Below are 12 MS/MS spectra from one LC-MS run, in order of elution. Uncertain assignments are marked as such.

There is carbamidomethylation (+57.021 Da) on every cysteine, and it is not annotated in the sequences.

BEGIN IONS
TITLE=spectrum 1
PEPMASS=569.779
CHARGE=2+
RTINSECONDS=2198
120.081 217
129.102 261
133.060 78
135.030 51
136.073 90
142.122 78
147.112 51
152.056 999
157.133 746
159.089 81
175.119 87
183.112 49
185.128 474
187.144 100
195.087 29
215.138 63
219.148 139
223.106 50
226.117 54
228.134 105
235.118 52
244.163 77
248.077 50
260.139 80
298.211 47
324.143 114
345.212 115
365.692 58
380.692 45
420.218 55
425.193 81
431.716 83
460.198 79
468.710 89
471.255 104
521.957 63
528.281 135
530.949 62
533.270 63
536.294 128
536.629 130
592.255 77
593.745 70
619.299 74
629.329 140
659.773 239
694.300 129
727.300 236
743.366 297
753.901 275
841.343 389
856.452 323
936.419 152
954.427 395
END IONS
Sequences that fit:
- AILNGTGS[Phospho]PTK [good]
Modified residues: phosphorylation on S8 | Protein: MAP7 domain-containing protein 3 (MAP7D3, Q8IWC1) | Species: Homo sapiens | Observed mass: 1137.543 Da
Fragment assignments:
- 157.133: a2
- 185.128: b2
- 954.427: y9
- 841.343: y8
- 856.452: y9-98
- 743.366: y8-98
- 129.102: y1-18
- 727.300: y7
- 936.419: y9-18
- 629.329: y7-98
- 345.212: y3
- 228.134: internal-LN
- 471.255: y5-98
- 468.710: y9-18(2+)
- 147.112: y1
- 298.211: b3

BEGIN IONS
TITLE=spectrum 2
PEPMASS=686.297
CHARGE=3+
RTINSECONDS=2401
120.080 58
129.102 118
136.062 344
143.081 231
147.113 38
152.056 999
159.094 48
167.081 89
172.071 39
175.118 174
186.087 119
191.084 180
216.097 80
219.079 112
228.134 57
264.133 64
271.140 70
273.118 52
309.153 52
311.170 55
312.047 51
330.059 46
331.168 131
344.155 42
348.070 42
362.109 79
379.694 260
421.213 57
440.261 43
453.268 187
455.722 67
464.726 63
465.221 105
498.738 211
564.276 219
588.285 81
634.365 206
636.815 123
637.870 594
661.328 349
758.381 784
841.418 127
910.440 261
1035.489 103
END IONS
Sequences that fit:
- SMSQGAVANANST[Phospho]PPPYER [good]
Modified residues: phosphorylation on T13 | Protein: RNA-binding protein 14 (RBM14, Q96PK6) | Species: Homo sapiens | Observed mass: 2055.869 Da
Fragment assignments:
- 758.381: y6
- 661.328: y5
- 379.694: y6(2+)
- 564.276: y4
- 191.084: a2
- 175.118: y1
- 331.168: y5(2+)
- 841.418: y7-98
- 219.079: b2
- 464.726: y8-98(2+)
- 228.134: internal-GAV
- 421.213: y7-98(2+)
- 273.118: internal-SQG
- 344.155: internal-SQGA

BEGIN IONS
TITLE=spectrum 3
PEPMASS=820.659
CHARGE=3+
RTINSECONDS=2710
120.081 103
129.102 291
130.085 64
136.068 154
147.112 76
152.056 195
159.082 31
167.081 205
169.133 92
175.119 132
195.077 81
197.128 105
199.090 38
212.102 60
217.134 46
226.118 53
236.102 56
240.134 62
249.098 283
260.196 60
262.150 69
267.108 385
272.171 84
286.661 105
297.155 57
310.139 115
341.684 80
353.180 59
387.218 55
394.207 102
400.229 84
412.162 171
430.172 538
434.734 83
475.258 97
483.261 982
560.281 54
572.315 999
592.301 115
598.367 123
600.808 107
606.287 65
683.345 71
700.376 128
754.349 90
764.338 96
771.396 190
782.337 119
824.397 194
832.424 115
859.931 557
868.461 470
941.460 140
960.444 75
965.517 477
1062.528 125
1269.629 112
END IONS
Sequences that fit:
- EHYPVSS[Phospho]PS[Phospho]S[Phospho]PSPPAQPGGVSR [speculative]
- EHYPVSS[Phospho]PSS[Phospho]PS[Phospho]PPAQPGGVSR [speculative]
- EHYPVS[Phospho]SPS[Phospho]S[Phospho]PSPPAQPGGVSR [speculative]
- EHYPVS[Phospho]SPSS[Phospho]PS[Phospho]PPAQPGGVSR [speculative]
Observed mass: 2458.955 Da
Fragment assignments (top candidate):
- 572.315: y6
- 483.261: y10(2+)
- 430.172: b3
- 965.517: y10
- 868.461: y9
- 267.108: b2
- 249.098: b2-18
- 412.162: b3-18
- 175.119: y1
- 700.376: y7
- 782.337: b7-98
- 197.128: internal-PV
- 286.661: y6(2+)
- 394.207: internal-PPAQ
- 475.258: y5
- 169.133: internal-PV-28
- 400.229: y4-18
- 434.734: y9(2+)
- 341.684: y7-18(2+)
- 683.345: y7-17
- 262.150: y2
- 212.102: internal-PGG
- 353.180: internal-SPPA
- 297.155: internal-PAQ
- 226.118: internal-QP

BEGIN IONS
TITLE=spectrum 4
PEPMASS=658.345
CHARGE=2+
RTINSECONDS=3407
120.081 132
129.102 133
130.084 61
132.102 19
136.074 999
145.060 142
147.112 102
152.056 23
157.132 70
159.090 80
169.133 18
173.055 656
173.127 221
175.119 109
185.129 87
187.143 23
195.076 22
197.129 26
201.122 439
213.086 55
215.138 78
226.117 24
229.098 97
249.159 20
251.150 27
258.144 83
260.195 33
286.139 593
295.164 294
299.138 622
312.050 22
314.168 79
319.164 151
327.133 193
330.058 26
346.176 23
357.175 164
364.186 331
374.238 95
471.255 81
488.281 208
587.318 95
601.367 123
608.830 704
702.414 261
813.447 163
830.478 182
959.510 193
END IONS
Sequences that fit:
- [Carbamyl]-ELAEQTLNNIK [good]
Modified residues: carbamylation on the N-terminus | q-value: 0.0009 | Protein: ATP-dependent RNA helicase DDX1 (DDX1, Q92499) | Species: Homo sapiens | Observed mass: 1314.675 Da
Fragment assignments:
- 173.055: b1
- 286.139: b2
- 702.414: y6
- 488.281: y4
- 959.510: y8
- 830.478: y7
- 357.175: b3
- 813.447: y7-17
- 145.060: a1
- 129.102: y1-18
- 601.367: y5
- 147.112: y1
- 374.238: y3
- 258.144: a2
- 471.255: y4-17
- 314.168: internal-LAE
- 130.084: y1-17
- 260.195: y2

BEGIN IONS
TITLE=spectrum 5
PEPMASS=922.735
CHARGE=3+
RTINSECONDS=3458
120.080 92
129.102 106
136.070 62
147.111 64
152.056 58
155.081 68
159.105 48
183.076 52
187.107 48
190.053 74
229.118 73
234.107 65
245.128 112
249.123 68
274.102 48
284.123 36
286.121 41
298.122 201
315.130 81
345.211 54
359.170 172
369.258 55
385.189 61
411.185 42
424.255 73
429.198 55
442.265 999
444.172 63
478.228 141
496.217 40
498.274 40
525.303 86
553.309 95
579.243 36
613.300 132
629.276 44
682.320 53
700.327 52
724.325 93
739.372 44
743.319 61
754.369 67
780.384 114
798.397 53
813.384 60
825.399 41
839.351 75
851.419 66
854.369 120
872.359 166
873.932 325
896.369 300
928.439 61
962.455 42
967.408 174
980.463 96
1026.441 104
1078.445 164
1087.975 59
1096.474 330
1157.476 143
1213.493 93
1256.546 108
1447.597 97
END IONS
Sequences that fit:
- EADQPTTEPGMVLDSVEAGDTT[Phospho]PPTK [good]
Modified residues: phosphorylation on T22 | Protein: Phosphatase and actin regulator 4 (PHACTR4, Q8IZ21) | Species: Homo sapiens | Observed mass: 2765.183 Da
Fragment assignments:
- 442.265: y4
- 896.369: y8
- 967.408: y9
- 872.359: b8
- 1078.445: y10-18
- 1157.476: b11
- 613.300: internal-PGMVLD
- 1256.546: b12
- 129.102: y1-18
- 1026.441: b10
- 724.325: y6
- 525.303: y5-98
- 315.130: internal-ADQ
- 839.351: y7
- 229.118: internal-LD
- 424.255: y4-18
- 155.081: internal-PG
- 147.111: y1
- 444.172: b4
- 743.319: b7
- 385.189: internal-PGMV
- 429.198: internal-PTTE
- 345.211: y3
- 798.397: y8-98
- 183.076: b2-18
- 187.107: internal-SV
- 274.102: internal-GDT
- 286.121: internal-PGM
- 498.274: internal-PGMVL
- 284.123: internal-EPG

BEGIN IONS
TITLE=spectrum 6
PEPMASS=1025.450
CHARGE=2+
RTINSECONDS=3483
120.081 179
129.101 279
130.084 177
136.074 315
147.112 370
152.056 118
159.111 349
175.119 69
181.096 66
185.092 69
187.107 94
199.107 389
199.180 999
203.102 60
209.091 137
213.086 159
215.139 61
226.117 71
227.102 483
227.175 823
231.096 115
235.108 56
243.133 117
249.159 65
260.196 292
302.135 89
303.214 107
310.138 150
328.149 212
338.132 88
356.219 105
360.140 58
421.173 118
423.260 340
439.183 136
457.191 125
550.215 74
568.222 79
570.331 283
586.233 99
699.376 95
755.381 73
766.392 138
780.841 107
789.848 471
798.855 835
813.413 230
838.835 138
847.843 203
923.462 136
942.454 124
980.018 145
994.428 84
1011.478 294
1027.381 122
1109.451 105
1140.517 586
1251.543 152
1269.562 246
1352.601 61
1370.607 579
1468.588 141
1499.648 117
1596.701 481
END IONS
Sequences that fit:
- ILEPETEES[Phospho]ENEFYIK [firm]
Modified residues: phosphorylation on S9 | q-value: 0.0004 | Protein: Mis18-binding protein 1 (MIS18BP1, Q6P0N0) | Species: Homo sapiens | Observed mass: 2048.885 Da
Fragment assignments:
- 199.180: a2
- 798.855: y13-98(2+)
- 227.175: b2
- 1140.517: y9-98
- 1370.607: y11-98
- 227.102: internal-EP
- 1596.701: y13-98
- 199.107: internal-EP-28
- 147.112: y1
- 423.260: y3
- 136.074: immonium Y
- 1011.478: y8-98
- 260.196: y2
- 570.331: y4
- 129.101: y1-18
- 1269.562: y10-98
- 813.413: y6
- 328.149: internal-PET
- 847.843: y13(2+)
- 120.081: immonium F
- 130.084: y1-17
- 213.086: internal-ET-18
- 310.138: internal-PET-18
- 1468.588: y11
- 838.835: y13-18(2+)
- 209.091: internal-EP-18
- 457.191: internal-EPET
- 942.454: y7
- 243.133: internal-LE
- 1499.648: y12-98
- 231.096: internal-ET
- 356.219: b3
- 1109.451: y8
- 586.233: internal-PETEE
- 699.376: y5
- 215.139: internal-LE-28
- 203.102: internal-ET-28
- 360.140: internal-ETE

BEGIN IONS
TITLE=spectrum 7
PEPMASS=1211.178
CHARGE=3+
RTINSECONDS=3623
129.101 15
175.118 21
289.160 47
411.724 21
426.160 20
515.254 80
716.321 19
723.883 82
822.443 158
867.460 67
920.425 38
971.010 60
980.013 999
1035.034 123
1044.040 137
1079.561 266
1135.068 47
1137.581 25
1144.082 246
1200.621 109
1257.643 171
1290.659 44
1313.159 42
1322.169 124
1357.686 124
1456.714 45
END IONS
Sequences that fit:
- S[Phospho]AS[Phospho]SES[Phospho]EAENLEAQPQSTVRPEEIPPIPENR [speculative]
- S[Phospho]ASS[Phospho]ES[Phospho]EAENLEAQPQSTVRPEEIPPIPENR [speculative]
- SAS[Phospho]S[Phospho]ES[Phospho]EAENLEAQPQSTVRPEEIPPIPENR [speculative]
- S[Phospho]AS[Phospho]S[Phospho]ESEAENLEAQPQSTVRPEEIPPIPENR [speculative]
Protein: Peptidyl-prolyl cis-trans isomerase G (PPIG, Q13427) | Species: Homo sapiens | Observed mass: 3630.512 Da
Fragment assignments (top candidate):
- 980.013: y17(2+)
- 1079.561: y19(2+)
- 1144.082: y20(2+)
- 1257.643: y22(2+)
- 822.443: y7
- 1044.040: y18(2+)
- 1357.686: y24(2+)
- 1322.169: y23(2+)
- 1035.034: y18-18(2+)
- 1200.621: y21(2+)
- 723.883: y12(2+)
- 515.254: y4
- 867.460: y15(2+)
- 971.010: y17-18(2+)
- 289.160: y2
- 1135.068: y20-18(2+)
- 1456.714: y26-98(2+)
- 1290.659: y11
- 1313.159: y23-18(2+)
- 175.118: y1
- 411.724: y7(2+)

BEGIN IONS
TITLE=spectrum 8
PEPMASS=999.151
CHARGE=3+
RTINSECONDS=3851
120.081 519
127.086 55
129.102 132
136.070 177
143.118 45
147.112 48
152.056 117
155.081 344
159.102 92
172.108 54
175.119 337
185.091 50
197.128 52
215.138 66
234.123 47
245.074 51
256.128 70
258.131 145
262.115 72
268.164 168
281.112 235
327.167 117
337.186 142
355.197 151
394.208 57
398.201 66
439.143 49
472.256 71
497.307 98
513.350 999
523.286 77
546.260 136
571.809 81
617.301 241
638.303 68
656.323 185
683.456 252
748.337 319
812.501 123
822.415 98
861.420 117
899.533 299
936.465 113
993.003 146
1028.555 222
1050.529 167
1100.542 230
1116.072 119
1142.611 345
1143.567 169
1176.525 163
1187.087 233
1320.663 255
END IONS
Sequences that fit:
- SGLPGLSSVDINNFGDS[Phospho]INESEGIPLKR [firm]
Modified residues: phosphorylation on S17 | Protein: Proliferation marker protein Ki-67 (MKI67, P46013) | Species: Homo sapiens | Observed mass: 2994.431 Da
Fragment assignments:
- 513.350: y4
- 120.081: immonium F
- 1142.611: y10
- 155.081: internal-PG
- 175.119: y1
- 899.533: y8
- 1320.663: y25-98(2+)
- 683.456: y6
- 1187.087: y22-98(2+)
- 1028.555: y9
- 1143.567: y21-98(2+)
- 268.164: internal-GLP
- 1050.529: y19-98(2+)
- 355.197: b4
- 993.003: y18-98(2+)
- 337.186: b4-18
- 812.501: y7
- 936.465: y17-98(2+)
- 822.415: y15-98(2+)
- 571.809: y10(2+)
- 394.208: b5-18
- 127.086: internal-PG-28

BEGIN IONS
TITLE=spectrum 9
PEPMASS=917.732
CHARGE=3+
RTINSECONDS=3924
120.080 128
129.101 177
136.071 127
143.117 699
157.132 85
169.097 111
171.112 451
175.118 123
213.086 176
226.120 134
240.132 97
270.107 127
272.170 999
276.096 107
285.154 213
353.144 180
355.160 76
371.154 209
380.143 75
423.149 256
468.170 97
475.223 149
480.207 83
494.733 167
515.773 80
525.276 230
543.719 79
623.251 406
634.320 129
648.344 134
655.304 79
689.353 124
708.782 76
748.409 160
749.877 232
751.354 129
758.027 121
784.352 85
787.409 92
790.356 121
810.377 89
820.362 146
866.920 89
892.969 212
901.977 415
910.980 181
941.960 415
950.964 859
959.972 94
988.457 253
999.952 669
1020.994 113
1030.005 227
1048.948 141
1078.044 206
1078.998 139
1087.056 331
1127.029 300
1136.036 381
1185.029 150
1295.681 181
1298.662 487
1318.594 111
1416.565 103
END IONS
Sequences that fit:
- GLNPDGTPALSTLGGFS[Phospho]PAS[Phospho]KPSS[Phospho]PR [fair]
- GLNPDGTPALSTLGGFS[Phospho]PAS[Phospho]KPS[Phospho]SPR [speculative]
Protein: Cyclin-L1 (CCNL1, Q9UK58) | Species: Homo sapiens | Observed mass: 2750.174 Da
Fragment assignments (top candidate):
- 272.170: y2
- 143.117: a2
- 999.952: y19-98(2+)
- 171.112: b2
- 623.251: y5
- 988.457: y9-98
- 525.276: y5-98
- 285.154: b3
- 371.154: internal-PDGT
- 213.086: internal-PD
- 494.733: y9-98(2+)
- 1185.029: y23-98(2+)
- 820.362: y7-98
- 1048.948: y19(2+)
- 120.080: immonium F
- 270.107: internal-PDG
- 175.118: y1
- 169.097: internal-PA
- 1416.565: y13-98
- 480.207: b5-17
- 543.719: y9(2+)
- 655.304: b7
- 708.782: y13-98(2+)

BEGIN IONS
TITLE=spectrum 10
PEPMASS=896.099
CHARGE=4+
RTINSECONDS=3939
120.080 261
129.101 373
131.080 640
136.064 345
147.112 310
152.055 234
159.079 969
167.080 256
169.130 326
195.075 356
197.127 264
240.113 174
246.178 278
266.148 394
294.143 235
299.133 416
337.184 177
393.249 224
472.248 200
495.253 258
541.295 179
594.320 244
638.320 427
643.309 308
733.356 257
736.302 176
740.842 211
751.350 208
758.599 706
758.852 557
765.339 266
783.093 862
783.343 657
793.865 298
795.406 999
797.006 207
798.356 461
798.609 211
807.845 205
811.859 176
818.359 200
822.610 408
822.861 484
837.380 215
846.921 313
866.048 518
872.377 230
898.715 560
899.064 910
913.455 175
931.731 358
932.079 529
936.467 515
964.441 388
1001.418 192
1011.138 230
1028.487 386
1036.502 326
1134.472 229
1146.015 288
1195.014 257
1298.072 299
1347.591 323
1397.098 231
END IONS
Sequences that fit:
- SAAS[Phospho]PVVSS[Phospho]MPERAS[Phospho]ES[Phospho]SSEEKDDYEIFVK [speculative]
- SAAS[Phospho]PVVS[Phospho]S[Phospho]MPERAS[Phospho]ESSSEEKDDYEIFVK [speculative]
- SAAS[Phospho]PVVSS[Phospho]MPERAS[Phospho]ESS[Phospho]SEEKDDYEIFVK [speculative]
- SAAS[Phospho]PVVS[Phospho]S[Phospho]MPERASES[Phospho]SSEEKDDYEIFVK [speculative]
Observed mass: 3580.367 Da
Fragment assignments (top candidate):
- 159.079: b2
- 131.080: a2
- 299.133: b4-98
- 1028.487: y8
- 129.101: y1-18
- 147.112: y1
- 643.309: y10(2+)
- 246.178: y2
- 197.127: y3(2+)
- 120.080: immonium F
- 495.253: b6-98
- 594.320: b7-98
- 393.249: y3
- 751.350: y12(2+)
- 913.455: y7

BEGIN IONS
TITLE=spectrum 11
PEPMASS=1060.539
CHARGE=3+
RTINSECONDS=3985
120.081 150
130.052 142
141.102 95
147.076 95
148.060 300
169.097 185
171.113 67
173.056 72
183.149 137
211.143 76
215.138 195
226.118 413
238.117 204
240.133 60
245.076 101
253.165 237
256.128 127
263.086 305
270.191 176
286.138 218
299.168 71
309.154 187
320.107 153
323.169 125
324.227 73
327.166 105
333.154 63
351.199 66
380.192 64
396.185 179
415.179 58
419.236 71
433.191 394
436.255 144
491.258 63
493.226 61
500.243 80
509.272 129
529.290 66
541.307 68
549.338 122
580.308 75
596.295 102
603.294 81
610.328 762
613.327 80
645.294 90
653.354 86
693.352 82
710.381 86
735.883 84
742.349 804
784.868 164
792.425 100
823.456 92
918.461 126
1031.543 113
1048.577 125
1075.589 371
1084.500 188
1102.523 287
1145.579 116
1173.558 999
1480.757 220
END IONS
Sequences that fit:
- IRPSSS[Phospho]PPTVAPASASLPQPILSNQGILGDE [good]
Modified residues: phosphorylation on S6 | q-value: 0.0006 | Protein: Isoform 4 of Nischarin (NISCH, Q9Y2I1-4) | Species: Homo sapiens | Observed mass: 3178.595 Da
Fragment assignments:
- 1173.558: b11
- 610.328: b6-98
- 226.118: internal-PQ
- 433.191: y4
- 1075.589: b11-98
- 263.086: y2
- 148.060: y1
- 1102.523: b10
- 253.165: b2-17
- 1480.757: y14
- 286.138: internal-LGD
- 238.117: internal-PAS-18
- 169.097: internal-AP
- 270.191: b2
- 784.868: b16-18(2+)
- 320.107: y3
- 436.255: internal-LPQP
- 183.149: internal-LP-28
- 256.128: internal-PAS
- 323.169: internal-PQP
- 549.338: internal-PQPIL
- 327.166: internal-APAS
- 245.076: y2-18
- 141.102: internal-AP-28
- 653.354: internal-PILSNQ
- 603.294: y6
- 211.143: internal-LP
- 324.227: internal-PIL
- 173.056: internal-GD
- 299.168: internal-QGI
- 541.307: b5
- 171.113: internal-VA
- 493.226: b9-18(2+)
- 240.133: internal-APA
- 415.179: y4-18

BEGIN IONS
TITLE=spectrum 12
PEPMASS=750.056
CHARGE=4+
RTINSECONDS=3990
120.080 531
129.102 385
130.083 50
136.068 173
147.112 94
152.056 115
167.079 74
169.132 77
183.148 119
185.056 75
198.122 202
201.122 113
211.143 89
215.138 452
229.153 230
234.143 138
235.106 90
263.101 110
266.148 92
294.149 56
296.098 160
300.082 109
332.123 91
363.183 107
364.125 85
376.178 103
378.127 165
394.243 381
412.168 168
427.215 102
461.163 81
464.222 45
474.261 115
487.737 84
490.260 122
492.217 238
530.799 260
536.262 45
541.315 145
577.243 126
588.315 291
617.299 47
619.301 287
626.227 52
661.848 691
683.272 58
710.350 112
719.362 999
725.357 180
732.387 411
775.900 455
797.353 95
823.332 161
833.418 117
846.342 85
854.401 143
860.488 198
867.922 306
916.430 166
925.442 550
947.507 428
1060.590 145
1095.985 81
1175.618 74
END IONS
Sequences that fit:
- KS[Phospho]PVFS[Phospho]DEDS[Phospho]DLDFDISKLEQQSK [firm]
Modified residues: phosphorylation on S2, phosphorylation on S6 and phosphorylation on S10 | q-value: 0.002 | Protein: U3 small nucleolar ribonucleoprotein protein MPP10 (MPHOSPH10, O00566) | Species: Homo sapiens | Observed mass: 2996.195 Da
Fragment assignments:
- 719.362: y12(2+)
- 661.848: y11(2+)
- 925.442: y16-98(2+)
- 120.080: immonium F
- 775.900: y13(2+)
- 947.507: y8
- 732.387: y6
- 129.102: y1-18
- 394.243: b4-98
- 867.922: y15-98(2+)
- 588.315: y10(2+)
- 619.301: y5
- 530.799: y9(2+)
- 492.217: b4
- 198.122: b2-98
- 860.488: y7
- 412.168: b7-98(2+)
- 378.127: internal-DFD
- 823.332: b7-98
- 296.098: b2
- 541.315: b5-98
- 1060.590: y9
- 234.143: y2
- 490.260: y4
- 833.418: y14(2+)
- 474.261: y8(2+)
- 201.122: internal-IS
- 710.350: y12-18(2+)
- 263.101: internal-DF
- 147.112: y1
- 235.106: internal-DF-28
- 364.125: internal-S[Phospho]PV
- 461.163: b7(2+)
- 1175.618: y10
- 464.222: a4

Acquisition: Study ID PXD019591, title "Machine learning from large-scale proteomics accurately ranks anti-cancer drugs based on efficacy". The biological source of the sample is Homo sapiens. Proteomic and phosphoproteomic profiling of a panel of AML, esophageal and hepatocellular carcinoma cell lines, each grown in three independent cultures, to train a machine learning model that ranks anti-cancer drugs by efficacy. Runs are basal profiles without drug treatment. Enzymatic digestion was performed using trypsin. Tandem mass spectra were obtained on Q Exactive Plus.